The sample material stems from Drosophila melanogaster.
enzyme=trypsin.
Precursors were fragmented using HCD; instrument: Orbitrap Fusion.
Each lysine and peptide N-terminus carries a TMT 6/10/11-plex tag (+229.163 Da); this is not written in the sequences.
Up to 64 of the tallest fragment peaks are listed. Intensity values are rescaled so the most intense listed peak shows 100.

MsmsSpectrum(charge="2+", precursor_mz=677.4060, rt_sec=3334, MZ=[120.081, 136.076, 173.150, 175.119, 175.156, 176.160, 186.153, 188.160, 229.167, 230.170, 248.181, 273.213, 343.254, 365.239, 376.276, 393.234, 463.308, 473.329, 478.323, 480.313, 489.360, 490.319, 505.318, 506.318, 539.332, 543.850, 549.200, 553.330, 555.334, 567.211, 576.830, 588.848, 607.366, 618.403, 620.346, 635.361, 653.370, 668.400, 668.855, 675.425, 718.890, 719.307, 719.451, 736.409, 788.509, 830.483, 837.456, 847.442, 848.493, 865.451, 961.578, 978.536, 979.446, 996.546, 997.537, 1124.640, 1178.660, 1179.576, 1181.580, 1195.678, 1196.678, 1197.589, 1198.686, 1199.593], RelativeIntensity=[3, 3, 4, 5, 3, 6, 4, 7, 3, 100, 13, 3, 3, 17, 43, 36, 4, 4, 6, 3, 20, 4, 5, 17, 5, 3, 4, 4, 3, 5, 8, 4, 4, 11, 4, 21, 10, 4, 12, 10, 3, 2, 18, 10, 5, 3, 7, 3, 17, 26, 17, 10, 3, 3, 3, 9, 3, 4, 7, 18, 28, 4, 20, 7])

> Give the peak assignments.
376.276 -> y_1 +K, 489.360 -> y_2 +I, 618.403 -> y_3 +E, 719.451 -> y_4 +T, 848.493 -> y_5 +E, 961.578 -> y_6 +I, 393.234 -> b_1 +Y, 506.318 -> b_2 +I, 635.361 -> b_3 +E, 736.409 -> b_4 +T, 865.451 -> b_5 +E, 978.536 -> b_6 +I, 830.483 -> y_5-18, 847.442 -> b_5-18, 365.239 -> a_1, 478.323 -> a_2, 607.366 -> a_3, 837.456 -> a_5, 668.400 -> p-18^2, 136.076 -> imm Y, 230.170 -> tag ion

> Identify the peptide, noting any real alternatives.
YIETEIK
Posterior probability: 0.99

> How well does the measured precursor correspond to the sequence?
The m/z calculates to 677.4051, so the error is +1.3 ppm.